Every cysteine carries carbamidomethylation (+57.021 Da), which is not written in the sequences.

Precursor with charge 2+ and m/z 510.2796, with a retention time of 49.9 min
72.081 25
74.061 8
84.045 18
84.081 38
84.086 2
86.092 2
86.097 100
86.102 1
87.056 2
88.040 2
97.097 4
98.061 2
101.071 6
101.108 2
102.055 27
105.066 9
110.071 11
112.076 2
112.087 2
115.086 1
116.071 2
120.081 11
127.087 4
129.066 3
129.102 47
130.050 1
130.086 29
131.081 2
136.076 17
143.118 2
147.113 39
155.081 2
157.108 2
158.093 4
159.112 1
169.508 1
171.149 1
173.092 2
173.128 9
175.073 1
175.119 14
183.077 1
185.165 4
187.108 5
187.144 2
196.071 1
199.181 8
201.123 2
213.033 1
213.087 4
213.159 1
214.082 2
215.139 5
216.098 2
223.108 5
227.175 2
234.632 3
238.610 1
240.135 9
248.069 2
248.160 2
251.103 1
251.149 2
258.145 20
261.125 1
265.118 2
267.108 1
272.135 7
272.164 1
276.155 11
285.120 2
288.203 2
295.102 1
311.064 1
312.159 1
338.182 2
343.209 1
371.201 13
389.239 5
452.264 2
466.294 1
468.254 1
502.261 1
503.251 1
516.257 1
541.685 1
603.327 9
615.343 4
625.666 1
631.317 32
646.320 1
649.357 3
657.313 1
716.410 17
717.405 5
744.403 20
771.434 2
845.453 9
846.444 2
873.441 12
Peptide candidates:
1. RDVPYLQ[Deamidated]K (0.99)
Share of listed intensity explained: 64%
Bonds covered: 6 of 7
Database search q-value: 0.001
Neutral mass: 1018.545 Da
Annotation:
| m/z | ion |
|---|---|
| 86.097 | imm(L/I) |
| 129.102 | y1-18 |
| 147.113 | y1 |
| 84.081 | imm(K-17) |
| 631.317 | b5 |
| 130.086 | y1-17 |
| 72.081 | imm(V) |
| 258.145 | y2-18 |
| 744.403 | b6 |
| 136.076 | imm(Y) |
| 716.410 | a6 |
| 371.201 | b3 |
| 873.441 | b7 |
| 276.155 | y2 |
| 603.327 | a5 |
| 845.453 | a7 |
| 272.135 | b2 |
| 389.239 | y3 |
| 649.357 | y5 |
| 234.632 | b4^2 |
| 88.040 | imm(D) |
| 101.108 | imm(K) |
| 112.087 | imm(R-17) |
| 261.125 | int(PY) |
| 503.251 | int(PYLQ[Deamidated]) |
| 343.209 | a3 |
| 468.254 | b4 |

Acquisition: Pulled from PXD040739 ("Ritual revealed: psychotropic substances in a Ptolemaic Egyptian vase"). Sample conditions: material: archaeological vase residue (pulverized pottery); extract: SDS digest with trypsin (S-Trap). The protease used was trypsin. Run on Q Exactive Plus, fragmented with HCD.